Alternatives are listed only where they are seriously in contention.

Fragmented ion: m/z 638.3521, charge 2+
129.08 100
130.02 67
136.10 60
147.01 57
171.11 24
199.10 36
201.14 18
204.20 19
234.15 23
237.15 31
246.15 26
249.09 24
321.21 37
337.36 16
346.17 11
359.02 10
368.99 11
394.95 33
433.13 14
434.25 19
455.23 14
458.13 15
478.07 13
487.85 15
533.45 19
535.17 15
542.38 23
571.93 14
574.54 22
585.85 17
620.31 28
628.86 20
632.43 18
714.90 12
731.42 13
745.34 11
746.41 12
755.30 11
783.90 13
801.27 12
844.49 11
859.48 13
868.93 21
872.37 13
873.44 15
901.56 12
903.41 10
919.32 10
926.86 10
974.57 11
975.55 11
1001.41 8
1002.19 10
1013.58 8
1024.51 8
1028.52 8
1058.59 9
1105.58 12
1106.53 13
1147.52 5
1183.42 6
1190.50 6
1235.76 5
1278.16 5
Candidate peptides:
1) AVMDKVVEVTGK	99%
Elemental formula: C55H98N14O18S | Calculated monoisotopic mass: 1274.6904 Da | Intensity explained: 26% | Stretches of unproven order: A1-V2, V9-T10
Fragment assignments:
- 129.08: y1-H2O
- 147.01: y1
- 171.11: b2
- 204.20: y2
- 487.85: y9++
- 533.45: y5
- 632.43: y6
- 731.42: y7
- 859.48: y8
- 872.37: b8
- 974.57: y9
- 1105.58: y10

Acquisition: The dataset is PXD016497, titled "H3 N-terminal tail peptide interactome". The origin of the sample is Xenopus laevis. Experimental condition: material: egg extract; extract: biotinylated H3.3 N-terminal tail peptide pull-down, streptavidin beads. Cleavage enzyme: trypsin. Acquired on Orbitrap Fusion with HCD. The fragment scans are low resolution (about ±0.5 m/z).